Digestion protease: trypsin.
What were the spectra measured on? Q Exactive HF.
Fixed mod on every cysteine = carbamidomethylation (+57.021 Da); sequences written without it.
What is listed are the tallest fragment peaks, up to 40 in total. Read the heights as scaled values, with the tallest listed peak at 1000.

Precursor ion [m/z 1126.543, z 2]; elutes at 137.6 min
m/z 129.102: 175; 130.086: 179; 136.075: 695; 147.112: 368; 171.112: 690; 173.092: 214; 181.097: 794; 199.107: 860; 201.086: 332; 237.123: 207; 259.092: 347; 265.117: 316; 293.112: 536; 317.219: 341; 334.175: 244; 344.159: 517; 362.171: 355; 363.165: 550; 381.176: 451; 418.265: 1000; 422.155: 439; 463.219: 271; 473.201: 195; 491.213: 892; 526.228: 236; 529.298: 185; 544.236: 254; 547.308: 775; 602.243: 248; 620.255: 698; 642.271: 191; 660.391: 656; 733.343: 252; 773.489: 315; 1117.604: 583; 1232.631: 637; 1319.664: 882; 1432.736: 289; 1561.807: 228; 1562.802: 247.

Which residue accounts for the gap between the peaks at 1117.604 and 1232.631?
The residue mass of asparagine (N) with deamidation is 115.027, which matches the gap of 115.027.

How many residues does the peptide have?
Residues: 20.

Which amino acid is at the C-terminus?
It is lysine (K).

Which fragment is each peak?
418.27 -> y4, 491.21 -> int PTYE, 1319.66 -> y12, 199.11 -> int PT, 181.10 -> int PT-H2O, 547.31 -> y5, 620.26 -> int PTYEE, 136.08 -> imm Y, 171.11 -> int GI, 660.39 -> y6, 1232.63 -> y11, 1117.60 -> y10, 293.11 -> int YE, 344.16 -> int PTY-H2O, 381.18 -> b4-H2O, 422.16 -> int YEE, 147.11 -> y1, 362.17 -> int PTY, 259.09 -> int EE, 317.22 -> y3, 201.09 -> b2, 265.12 -> int TY, 1432.74 -> y13, 544.24 -> b5-H2O, 733.34 -> int PTYEEL, 1562.80 -> y14 M+1, 1561.81 -> y14, 173.09 -> a2, 237.12 -> int TY-CO, 529.30 -> y5-H2O, 130.09 -> y1-NH3, 129.10 -> y1-H2O

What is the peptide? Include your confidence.
EAPTYEELSN[+0.9840]SQELLETGIK - 0.99

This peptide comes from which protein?
ATP synthase subunit beta (atpD, B4F0E7, Proteus mirabilis), residues 113 to 132.

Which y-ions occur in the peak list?
y1, y3, y4, y5, y6, y10, y11, y12, y13 and y14.

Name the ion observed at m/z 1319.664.
The m/z 1319.664 peak is y12, meaning the last 12 residues (SNSQELLETGIK), charge 1+.